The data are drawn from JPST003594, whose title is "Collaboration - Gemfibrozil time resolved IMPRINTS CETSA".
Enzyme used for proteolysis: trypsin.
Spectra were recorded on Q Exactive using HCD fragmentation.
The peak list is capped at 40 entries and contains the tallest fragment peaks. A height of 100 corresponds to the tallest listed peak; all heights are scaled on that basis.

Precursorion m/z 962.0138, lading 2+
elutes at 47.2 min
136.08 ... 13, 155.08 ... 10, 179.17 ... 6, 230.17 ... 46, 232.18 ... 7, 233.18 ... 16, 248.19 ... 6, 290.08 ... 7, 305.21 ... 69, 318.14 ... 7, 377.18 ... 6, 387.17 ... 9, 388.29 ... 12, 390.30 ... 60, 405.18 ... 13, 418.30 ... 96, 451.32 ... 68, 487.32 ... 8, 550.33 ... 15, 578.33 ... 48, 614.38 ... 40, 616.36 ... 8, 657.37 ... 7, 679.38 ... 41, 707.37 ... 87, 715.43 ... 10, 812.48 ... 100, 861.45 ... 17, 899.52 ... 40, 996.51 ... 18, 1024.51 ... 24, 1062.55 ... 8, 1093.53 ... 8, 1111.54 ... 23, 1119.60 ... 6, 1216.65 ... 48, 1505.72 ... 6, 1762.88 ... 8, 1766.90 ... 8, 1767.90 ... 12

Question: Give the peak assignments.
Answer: 451.32 (y1 +K(+304.21)) | 614.38 (y2 +Y) | 715.43 (y3 +T) | 812.48 (y4 +P) | 899.52 (y5 +S) | 1119.60 (y7 +GY) | 1216.65 (y8 +P) | 1505.72 (y10 +C(+57.02)E) | 418.30 (b1 +(+304.21)-I) | 578.33 (b2 +C(+57.02)) | 707.37 (b3 +E) | 861.45 (b5 +PG) | 1024.51 (b6 +Y) | 1111.54 (b7 +S) | 1093.53 (b7-18) | 390.30 (a1) | 550.33 (a2) | 679.38 (a3) | 996.51 (a6) | 155.08 (int(PG)) | 290.08 (int(C(+57.02)E)) | 318.14 (int(PGY)) | 405.18 (int(PGYS)) | 136.08 (imm(Y)) | 305.21 (whole tag)

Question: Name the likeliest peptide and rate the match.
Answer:
- (+304.21)-IC(+57.02)EPGYSPTYK(+304.21), 99%

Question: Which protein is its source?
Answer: Cathepsin B (CTSB, P07858), residues 210 to 220.